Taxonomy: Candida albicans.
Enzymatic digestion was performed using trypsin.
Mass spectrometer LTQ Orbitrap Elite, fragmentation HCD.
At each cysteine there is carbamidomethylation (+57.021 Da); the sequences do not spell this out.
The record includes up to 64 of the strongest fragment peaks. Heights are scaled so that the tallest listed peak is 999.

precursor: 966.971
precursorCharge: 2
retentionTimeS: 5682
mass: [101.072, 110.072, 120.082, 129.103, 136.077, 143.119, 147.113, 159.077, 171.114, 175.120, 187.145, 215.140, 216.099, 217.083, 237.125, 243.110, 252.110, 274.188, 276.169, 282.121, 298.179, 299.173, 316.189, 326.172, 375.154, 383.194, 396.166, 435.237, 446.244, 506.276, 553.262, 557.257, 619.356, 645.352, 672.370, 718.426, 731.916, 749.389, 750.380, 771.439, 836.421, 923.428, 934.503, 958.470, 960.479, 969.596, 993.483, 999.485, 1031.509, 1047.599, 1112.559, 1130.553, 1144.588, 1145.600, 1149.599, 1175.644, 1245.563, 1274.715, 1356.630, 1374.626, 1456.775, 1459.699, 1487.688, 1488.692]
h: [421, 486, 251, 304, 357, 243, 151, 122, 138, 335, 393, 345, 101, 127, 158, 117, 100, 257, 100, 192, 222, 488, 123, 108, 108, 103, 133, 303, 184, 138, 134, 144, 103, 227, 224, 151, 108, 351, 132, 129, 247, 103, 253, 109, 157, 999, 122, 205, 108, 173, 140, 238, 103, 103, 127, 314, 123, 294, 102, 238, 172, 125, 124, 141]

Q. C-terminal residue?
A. R, arginine.

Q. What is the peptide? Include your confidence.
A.
1) AVQFIEDHCDVLAPYR (confidence 99%)

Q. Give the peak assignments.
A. 175.120 [y1]; 435.237 [y3]; 506.276 [y4]; 619.356 [y5]; 718.426 [y6]; 993.483 [y8]; 1130.553 [y9]; 1245.563 [y10]; 1374.626 [y11]; 1487.688 [y12]; 171.114 [b2]; 299.173 [b3]; 446.244 [b4]; 557.257 [y9-NH3^2+]; 1356.630 [y11-H2O]; 923.428 [b8-NH3]; 143.119 [a2]; 958.470 [prec-NH3^2+]; 101.072 [Q immonium]; 110.072 [H immonium]; 120.082 [F immonium]; 136.077 [Y immonium]; 1488.692 [y12 isotope]